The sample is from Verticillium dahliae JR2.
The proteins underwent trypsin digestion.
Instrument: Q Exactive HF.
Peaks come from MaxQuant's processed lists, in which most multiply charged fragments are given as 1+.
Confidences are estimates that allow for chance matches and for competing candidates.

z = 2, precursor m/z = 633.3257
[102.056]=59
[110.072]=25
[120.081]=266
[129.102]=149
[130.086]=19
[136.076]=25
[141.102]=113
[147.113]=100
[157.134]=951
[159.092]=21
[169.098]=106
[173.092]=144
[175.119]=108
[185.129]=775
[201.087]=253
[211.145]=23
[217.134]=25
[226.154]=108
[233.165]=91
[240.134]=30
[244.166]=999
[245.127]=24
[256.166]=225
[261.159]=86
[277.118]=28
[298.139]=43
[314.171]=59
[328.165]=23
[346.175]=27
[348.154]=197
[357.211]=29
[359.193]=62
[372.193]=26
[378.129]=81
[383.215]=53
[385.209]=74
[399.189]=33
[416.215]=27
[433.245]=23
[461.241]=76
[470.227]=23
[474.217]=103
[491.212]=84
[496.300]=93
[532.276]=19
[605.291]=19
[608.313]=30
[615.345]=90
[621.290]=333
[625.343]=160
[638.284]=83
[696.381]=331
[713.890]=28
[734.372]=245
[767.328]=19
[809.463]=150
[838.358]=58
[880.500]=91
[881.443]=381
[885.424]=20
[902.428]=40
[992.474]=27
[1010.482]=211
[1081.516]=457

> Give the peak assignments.
y2 at 244.166, a2 at 157.134, b2 at 185.129, y9 at 1081.516, y7 at 881.443, y5 at 621.290, imm. F at 120.081, int(AE) at 201.087, y6 at 734.372, b3 at 256.166, y8 at 1010.482, int(AEF) at 348.154, y1-H2O at 129.102, int(AE-CO) at 173.092, y2-H2O at 226.154, y4 at 474.217, y1 at 147.113, int(FL-CO) at 233.165, int(FL) at 261.159, int(LFDD) at 491.212, int(FDD) at 378.129, int(LAEF) at 461.241, b4 at 385.209, y3 at 359.193, int(LAE) at 314.171, imm. E at 102.056, a4 at 357.211, int(EF) at 277.118, y8-H2O at 992.474, b5 at 532.276, y1-NH3 at 130.086

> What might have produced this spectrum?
{"ALAEFLFDDPK": "99%"}

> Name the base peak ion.
Peak m/z 244.166 -> y2: the last 2 residues (PK), charge 1+.

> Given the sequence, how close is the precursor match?
+2.3 ppm, based on a calculated m/z of 633.3243.